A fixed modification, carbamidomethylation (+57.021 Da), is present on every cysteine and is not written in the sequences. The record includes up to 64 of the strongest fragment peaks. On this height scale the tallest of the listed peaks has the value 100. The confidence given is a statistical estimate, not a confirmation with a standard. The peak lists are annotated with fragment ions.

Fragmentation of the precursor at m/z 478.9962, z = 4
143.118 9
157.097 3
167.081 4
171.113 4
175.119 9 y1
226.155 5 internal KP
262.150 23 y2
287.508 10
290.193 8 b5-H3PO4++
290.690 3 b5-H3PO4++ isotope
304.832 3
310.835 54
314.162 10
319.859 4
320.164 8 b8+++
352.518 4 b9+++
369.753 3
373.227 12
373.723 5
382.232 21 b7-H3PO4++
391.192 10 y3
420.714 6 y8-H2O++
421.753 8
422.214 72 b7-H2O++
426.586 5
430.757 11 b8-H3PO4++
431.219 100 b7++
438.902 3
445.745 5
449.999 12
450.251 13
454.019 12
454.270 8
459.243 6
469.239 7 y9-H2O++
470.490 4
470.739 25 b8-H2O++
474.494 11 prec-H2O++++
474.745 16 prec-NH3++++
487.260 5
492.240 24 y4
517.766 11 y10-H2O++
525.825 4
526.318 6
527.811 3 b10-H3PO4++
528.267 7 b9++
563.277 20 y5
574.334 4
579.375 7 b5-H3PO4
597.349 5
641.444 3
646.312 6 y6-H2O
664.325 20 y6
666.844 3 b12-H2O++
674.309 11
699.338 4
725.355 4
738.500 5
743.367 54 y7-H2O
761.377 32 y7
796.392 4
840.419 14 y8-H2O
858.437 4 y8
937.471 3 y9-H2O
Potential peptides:
  KRKPS(+79.97)PSPPPPTATESR, fairly high
  KRKPSPS(+79.97)PPPPTATESR, very low
Mods: phosphorylation on S5 | Calculated monoisotopic mass: 1911.9568 Da | Mass error: -0.6 ppm | Matched intensity: 68% | Protein match: SWI/SNF complex subunit SMARCC1 (Smarcc1, P97496) | Taxon: Mus musculus | Observed mass: 1911.956 Da | Stretches of unproven order: K1-S7

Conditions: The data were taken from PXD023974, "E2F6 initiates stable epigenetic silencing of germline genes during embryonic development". The specimen is from Mus musculus. Recorded for this sample: strain: E14TG2a embryonic stem cells; material: nuclear extract; genotype: 3xHA-E2F6 expressing; treatment: anti-HA immunoprecipitation. Mass spectrometer used: Q Exactive Plus.